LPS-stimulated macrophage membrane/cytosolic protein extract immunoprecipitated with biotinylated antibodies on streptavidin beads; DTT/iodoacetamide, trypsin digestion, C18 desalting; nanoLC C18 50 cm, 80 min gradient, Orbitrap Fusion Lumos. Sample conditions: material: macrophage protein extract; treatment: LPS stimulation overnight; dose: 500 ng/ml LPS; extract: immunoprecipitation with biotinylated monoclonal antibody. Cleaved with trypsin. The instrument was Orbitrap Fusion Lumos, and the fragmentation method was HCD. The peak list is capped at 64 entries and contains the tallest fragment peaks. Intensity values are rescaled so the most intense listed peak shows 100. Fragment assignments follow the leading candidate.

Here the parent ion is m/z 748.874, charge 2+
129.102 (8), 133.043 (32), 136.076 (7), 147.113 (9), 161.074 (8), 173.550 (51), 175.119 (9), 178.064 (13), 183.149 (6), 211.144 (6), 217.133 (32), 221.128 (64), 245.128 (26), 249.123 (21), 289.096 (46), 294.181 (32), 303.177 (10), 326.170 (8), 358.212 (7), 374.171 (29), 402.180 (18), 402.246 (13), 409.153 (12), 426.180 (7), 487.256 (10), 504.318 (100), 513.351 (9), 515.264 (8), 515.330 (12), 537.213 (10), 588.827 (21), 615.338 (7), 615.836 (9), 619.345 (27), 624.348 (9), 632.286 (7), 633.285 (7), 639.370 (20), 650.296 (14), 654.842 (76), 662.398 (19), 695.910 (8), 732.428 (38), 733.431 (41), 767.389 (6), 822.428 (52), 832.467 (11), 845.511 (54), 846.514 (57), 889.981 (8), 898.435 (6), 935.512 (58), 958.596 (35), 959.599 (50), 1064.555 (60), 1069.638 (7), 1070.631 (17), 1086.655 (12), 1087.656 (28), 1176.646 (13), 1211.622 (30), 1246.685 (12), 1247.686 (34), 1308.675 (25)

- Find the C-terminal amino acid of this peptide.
  That is arginine (R).

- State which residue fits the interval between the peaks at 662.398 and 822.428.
  The observed gap, 160.030, agrees with the residue mass of cysteine (C) with carbamidomethylation, 160.031.

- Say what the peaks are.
  imm. C(cam) at 133.043, a2+ at 161.074, y1+ at 175.119, y2+ at 303.177, int. PFE at 374.171, y3+ at 402.246, int. PFEL at 487.256, y4+ at 515.330, y10++ at 654.842, y5+ at 662.398, y6+ at 822.428, y7+ at 935.512, y8+ at 1064.555, y9+ at 1211.622, y10+ at 1308.675

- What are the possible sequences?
  GMPFELC[Carbamidomethyl]FLVQR
Estimated probability: 0.99
Not ruled out: none close
Looks chimeric with: TFC[Carbamidomethyl]QLILDPIFK, 2+, precursor 747.91. Ions: y1+ at 147.113, b2+ at 249.123, y2+ at 294.181, b3+ at 409.153, y4+ at 504.318, b4+ at 537.213, y5+ at 619.345, b5+ at 650.296, y6+ at 732.428, y7+ at 845.511, y8+ at 958.596, y9+ at 1086.655, y10+ at 1246.685